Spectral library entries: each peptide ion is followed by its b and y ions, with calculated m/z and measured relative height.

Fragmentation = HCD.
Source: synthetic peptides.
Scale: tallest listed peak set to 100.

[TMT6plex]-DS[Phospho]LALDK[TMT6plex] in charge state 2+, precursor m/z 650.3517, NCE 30
345.197   55 "b(1)+"
376.276   100 "y(1)+"
491.303   25 "y(2)+"
512.195   26 "b(2)+"
604.387   31 "y(3)+"
625.280   3 "b(3)+"
675.424   41 "y(4)+"
696.317   19 "b(4)+"
788.508   41 "y(5)+"
924.428   22 "b(6)+"
955.506   12 "y(6)+"

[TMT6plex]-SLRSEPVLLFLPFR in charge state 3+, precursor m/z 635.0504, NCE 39
175.119   50 "y(1)+"
293.697   20 "b(3)++"
337.213   10 "b(4)++"
401.735   100 "b(5)++"
419.240   40 "y(3)+"
450.261   15 "b(6)++"
499.795   30 "b(7)++"
532.324   20 "y(4)+"
556.337   55 "b(8)++"
612.879   85 "b(9)++"
679.393   45 "y(5)+"
686.414   60 "b(10)++"
742.956   20 "b(11)++"
792.477   25 "y(6)+"
905.561   20 "y(7)+"
1101.682   25 "y(9)+"

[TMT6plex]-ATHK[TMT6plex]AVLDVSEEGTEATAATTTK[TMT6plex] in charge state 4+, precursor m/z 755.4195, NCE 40
301.207   4 "b(1)+"
323.208   4 "b(5)+++"
356.231   6 "b(6)+++"
376.276   32 "y(1)+"
393.925   3 "b(7)+++"
402.255   4 "b(2)+"
432.268   25 "b(8)+++"
448.790   10 "b(4)++"
465.290   8 "b(9)+++"
477.323   45 "y(2)+"
484.308   16 "b(5)++"
494.301   7 "b(10)+++"
533.842   28 "b(6)++"
537.315   6 "b(11)+++"
539.314   3 "b(3)+"
578.371   36 "y(3)+"
580.330   10 "b(12)+++"
590.384   23 "b(7)++"
599.337   9 "b(13)+++"
633.019   4 "b(14)+++"
647.898   100 "b(8)++"
679.419   40 "y(4)+"
697.432   46 "b(9)++"
740.948   28 "b(10)++"
750.456   32 "y(5)+"
805.469   44 "b(11)++"
821.493   12 "y(6)+"
869.991   32 "b(12)++"
896.572   2 "b(4)+"
898.501   30 "b(13)++"
922.541   8 "y(7)+"
949.025   9 "b(14)++"
967.609   2 "b(5)+"
993.578   3 "y(8)+"
1013.547   10 "b(15)++"
1049.065   4 "b(16)++"
1066.677   2 "b(6)+"
1179.761   1 "b(7)+"
1294.788   3 "b(8)+"
1393.857   1 "b(9)+"

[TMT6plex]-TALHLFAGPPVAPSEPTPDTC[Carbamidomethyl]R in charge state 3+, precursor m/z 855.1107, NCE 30
175.119   10 "y(1)+"
326.703   83 "b(4)++"
383.245   55 "b(5)++"
402.255   7 "b(2)+"
423.692   2 "y(7)++"
436.197   24 "y(3)+"
456.779   26 "b(6)++"
492.297   16 "b(7)++"
515.339   33 "b(3)+"
520.808   47 "b(8)++"
569.335   26 "b(9)++"
580.256   6 "y(10)++"
615.775   3 "y(11)++"
648.277   11 "y(5)+"
652.398   38 "b(4)+"
667.395   24 "b(11)++"
702.914   21 "b(12)++"
713.835   3 "y(13)++"
762.362   43 "y(14)++"
765.482   27 "b(5)+"
846.377   42 "y(7)+"
859.477   3 "b(15)++"
912.550   23 "b(6)+"
975.420   4 "y(8)+"
983.588   26 "b(7)+"
1040.609   44 "b(8)+"
1062.452   10 "y(9)+"
1159.505   100 "y(10)+"
1230.542   29 "y(11)+"
1329.610   8 "y(12)+"
1333.783   6 "b(11)+"
1404.820   6 "b(12)+"
1426.663   27 "y(13)+"
1523.716   9 "y(14)+"
1580.737   10 "y(15)+"
1651.774   5 "y(16)+"

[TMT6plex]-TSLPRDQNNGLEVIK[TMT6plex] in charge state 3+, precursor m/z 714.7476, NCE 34
331.218   18 "b(1)+"
376.276   100 "y(1)+"
392.748   11 "b(5)++"
418.250   14 "b(2)+"
450.261   36 "b(6)++"
489.360   57 "y(2)+"
531.334   43 "b(3)+"
571.312   7 "b(8)++"
588.428   39 "y(3)+"
628.333   7 "b(9)++"
656.844   14 "b(10)++"
713.386   11 "b(11)++"
717.471   32 "y(4)+"
777.907   43 "b(12)++"
806.454   11 "y(12)++"
827.442   21 "b(13)++"
883.984   11 "b(14)++"
887.576   11 "y(6)+"
899.515   7 "b(6)+"
906.512   7 "y(14)++"